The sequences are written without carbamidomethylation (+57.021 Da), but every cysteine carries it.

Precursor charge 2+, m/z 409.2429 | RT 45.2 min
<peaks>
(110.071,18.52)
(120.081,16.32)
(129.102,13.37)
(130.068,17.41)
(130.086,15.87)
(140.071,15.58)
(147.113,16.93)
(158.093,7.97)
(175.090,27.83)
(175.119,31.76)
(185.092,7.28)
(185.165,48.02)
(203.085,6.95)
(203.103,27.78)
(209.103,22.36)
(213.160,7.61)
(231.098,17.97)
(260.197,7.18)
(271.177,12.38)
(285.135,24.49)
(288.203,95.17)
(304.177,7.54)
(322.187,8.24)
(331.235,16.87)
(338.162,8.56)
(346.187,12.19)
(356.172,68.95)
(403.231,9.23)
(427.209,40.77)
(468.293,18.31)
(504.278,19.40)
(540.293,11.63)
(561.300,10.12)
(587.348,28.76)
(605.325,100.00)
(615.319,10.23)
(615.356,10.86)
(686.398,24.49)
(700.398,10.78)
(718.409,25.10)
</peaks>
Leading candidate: VLTSELR, 99%
Monoisotopic mass: 816.4705 Da
Precursor mass error: +0.9 ppm
Explained intensity: 40%
Backbone bonds with an ion: 5 of 6
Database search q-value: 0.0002
From protein: Conserved protein (Rv2114, O33249)
Residues the ladder does not order: S4-E5
Peaks accounted for:
<peaks>
(110.071,18.52) (?)
(120.081,16.32) (?)
(129.102,13.37) (?)
(130.068,17.41) (?)
(130.086,15.87) (?)
(140.071,15.58) (?)
(147.113,16.93) (?)
(158.093,7.97) (y(1)-NH3)
(175.090,27.83) (?)
(175.119,31.76) (y(1))
(185.092,7.28) (?)
(185.165,48.02) (a(2))
(203.085,6.95) (?)
(203.103,27.78) (?)
(209.103,22.36) (?)
(213.160,7.61) (b(2))
(231.098,17.97) (?)
(260.197,7.18) (?)
(271.177,12.38) (y(2)-NH3)
(285.135,24.49) (?)
(288.203,95.17) (y(2))
(304.177,7.54) (?)
(322.187,8.24) (?)
(331.235,16.87) (?)
(338.162,8.56) (?)
(346.187,12.19) (?)
(356.172,68.95) (?)
(403.231,9.23) (?)
(427.209,40.77) (?)
(468.293,18.31) (?)
(504.278,19.40) (y(4))
(540.293,11.63) (?)
(561.300,10.12) (?)
(587.348,28.76) (?)
(605.325,100.00) (y(5))
(615.319,10.23) (?)
(615.356,10.86) (?)
(686.398,24.49) (?)
(700.398,10.78) (y(6)-H2O)
(718.409,25.10) (y(6))
</peaks>

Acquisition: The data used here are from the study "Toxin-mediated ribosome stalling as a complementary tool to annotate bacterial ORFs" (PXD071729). Sample source (organism): Mycobacterium tuberculosis H37Rv. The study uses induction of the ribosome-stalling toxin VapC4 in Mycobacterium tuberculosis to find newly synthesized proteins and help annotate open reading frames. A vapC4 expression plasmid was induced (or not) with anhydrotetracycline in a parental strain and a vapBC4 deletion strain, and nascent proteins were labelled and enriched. Digestion was done with trypsin. The instrument used was Orbitrap Eclipse.